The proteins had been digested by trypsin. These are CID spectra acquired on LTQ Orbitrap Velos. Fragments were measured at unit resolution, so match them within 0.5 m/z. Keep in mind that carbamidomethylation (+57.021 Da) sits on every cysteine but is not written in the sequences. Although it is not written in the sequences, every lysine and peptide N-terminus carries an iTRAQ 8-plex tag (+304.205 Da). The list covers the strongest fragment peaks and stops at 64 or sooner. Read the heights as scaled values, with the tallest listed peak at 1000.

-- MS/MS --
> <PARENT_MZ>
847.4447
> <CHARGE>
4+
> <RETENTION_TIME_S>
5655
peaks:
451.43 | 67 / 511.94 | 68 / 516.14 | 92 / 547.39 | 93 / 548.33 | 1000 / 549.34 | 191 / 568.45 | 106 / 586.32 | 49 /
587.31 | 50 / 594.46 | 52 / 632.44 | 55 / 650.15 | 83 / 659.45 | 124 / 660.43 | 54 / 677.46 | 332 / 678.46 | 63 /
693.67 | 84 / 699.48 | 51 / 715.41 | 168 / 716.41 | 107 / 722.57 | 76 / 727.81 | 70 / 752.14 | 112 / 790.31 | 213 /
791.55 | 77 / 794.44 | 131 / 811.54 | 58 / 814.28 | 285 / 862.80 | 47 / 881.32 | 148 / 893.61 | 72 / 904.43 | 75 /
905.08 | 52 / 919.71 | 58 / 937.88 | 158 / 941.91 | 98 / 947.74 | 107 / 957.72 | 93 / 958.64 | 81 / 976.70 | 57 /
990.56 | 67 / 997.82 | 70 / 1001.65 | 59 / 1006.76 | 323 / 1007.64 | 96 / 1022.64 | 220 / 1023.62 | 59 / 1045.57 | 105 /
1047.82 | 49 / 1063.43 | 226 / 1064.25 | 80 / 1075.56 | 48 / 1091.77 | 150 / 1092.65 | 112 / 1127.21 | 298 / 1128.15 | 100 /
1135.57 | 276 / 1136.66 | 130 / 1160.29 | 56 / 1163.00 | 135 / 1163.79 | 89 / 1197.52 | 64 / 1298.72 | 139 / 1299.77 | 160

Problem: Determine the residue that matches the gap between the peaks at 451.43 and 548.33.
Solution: With a residue mass of 97.05, proline (P) matches the gap of 96.90.

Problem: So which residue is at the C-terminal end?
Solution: Lysine [K].

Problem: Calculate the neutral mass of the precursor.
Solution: 3385.750 Da, calculated as (m/z − 1.00728) × 4.

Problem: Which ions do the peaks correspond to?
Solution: 451.43 -> y1 | 548.33 -> y2 | 677.46 -> y3 | 976.70 -> y6 | 881.32 -> y14^2 | 937.88 -> y15^2 | 1001.65 -> y16^2 | 794.44 -> b4 | 893.61 -> b5 | 1022.64 -> b6 | 1135.57 -> b7 | 1298.72 -> b8 | 941.91 -> b13^2 | 1006.76 -> b14^2 | 1091.77 -> b16^2 | 1127.21 -> b17^2 | 659.45 -> y3-H2O | 549.34 -> y2 13C | 678.46 -> y3 13C | 1023.62 -> b6 13C | 1136.66 -> b7 13C

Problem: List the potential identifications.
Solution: CESLVEIYSQLQQEIGAASGELEPK - 0.99

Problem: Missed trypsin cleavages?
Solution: No missed sites.